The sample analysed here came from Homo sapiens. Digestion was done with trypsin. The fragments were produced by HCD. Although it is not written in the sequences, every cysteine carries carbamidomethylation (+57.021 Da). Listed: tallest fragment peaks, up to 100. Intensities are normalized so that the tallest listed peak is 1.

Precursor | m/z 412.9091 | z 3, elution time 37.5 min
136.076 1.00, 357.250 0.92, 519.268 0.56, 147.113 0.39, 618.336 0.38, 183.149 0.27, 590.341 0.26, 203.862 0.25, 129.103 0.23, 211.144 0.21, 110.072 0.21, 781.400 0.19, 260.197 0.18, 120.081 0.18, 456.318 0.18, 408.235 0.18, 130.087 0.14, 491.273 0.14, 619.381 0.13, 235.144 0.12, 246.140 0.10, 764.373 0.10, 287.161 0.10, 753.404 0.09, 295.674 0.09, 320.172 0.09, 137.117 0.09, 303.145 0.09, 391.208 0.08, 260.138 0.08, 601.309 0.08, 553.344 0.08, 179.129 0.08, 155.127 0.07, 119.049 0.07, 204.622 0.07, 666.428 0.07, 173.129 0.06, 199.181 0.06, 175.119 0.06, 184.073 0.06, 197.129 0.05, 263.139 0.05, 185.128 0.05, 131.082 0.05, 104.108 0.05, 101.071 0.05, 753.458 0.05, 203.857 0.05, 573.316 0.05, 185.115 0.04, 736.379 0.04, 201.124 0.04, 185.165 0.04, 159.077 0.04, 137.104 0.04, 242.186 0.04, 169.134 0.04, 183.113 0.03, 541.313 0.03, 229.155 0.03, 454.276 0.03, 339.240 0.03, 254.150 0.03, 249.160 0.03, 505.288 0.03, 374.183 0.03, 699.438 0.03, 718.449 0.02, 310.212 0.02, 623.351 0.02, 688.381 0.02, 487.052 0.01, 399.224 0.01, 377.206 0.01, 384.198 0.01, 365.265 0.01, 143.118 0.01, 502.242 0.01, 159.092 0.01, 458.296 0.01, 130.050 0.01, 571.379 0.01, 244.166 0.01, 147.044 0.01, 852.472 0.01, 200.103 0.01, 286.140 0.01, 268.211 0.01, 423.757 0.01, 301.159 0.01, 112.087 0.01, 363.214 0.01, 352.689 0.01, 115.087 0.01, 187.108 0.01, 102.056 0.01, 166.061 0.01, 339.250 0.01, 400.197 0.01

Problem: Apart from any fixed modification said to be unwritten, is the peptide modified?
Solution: Nope.

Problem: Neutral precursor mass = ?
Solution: The m/z less the proton mass (1.00728), all multiplied by 3, is 1235.705 Da.

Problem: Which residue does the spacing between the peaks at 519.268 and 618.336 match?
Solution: Taking the difference yields 99.068, in agreement with valine (V), residue mass 99.068.

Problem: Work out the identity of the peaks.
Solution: 101.071 = immonium Q, 112.087 = immonium R-NH3, 129.103 = y1-H2O, 130.087 = y1-NH3, 136.076 = immonium Y, 147.113 = y1, 169.134 = internal VP-CO, 179.129 = y3^2+, 183.149 = internal PL-CO, 197.129 = internal VP, 200.103 = internal AQ, 211.144 = internal PL, 235.144 = internal VY-CO, 242.186 = y2-H2O, 260.138 = b4^2+, 260.197 = y2, 263.139 = internal VY, 301.159 = b5-NH3^2+, 303.145 = b2-NH3, 310.212 = internal VPL, 320.172 = b2, 339.240 = y3-H2O, 357.250 = y3, 363.214 = a3, 374.183 = b3-NH3, 391.208 = b3, 423.757 = y7^2+, 456.318 = y4, 491.273 = a4, 502.242 = b4-NH3, 519.268 = b4, 590.341 = a5, 601.309 = b5-NH3, 618.336 = b5, 619.381 = y5, 718.449 = y6, 753.404 = a6, 764.373 = b6-NH3, 781.400 = b6

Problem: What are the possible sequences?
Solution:
1. YRAQVYVPLK [0.99]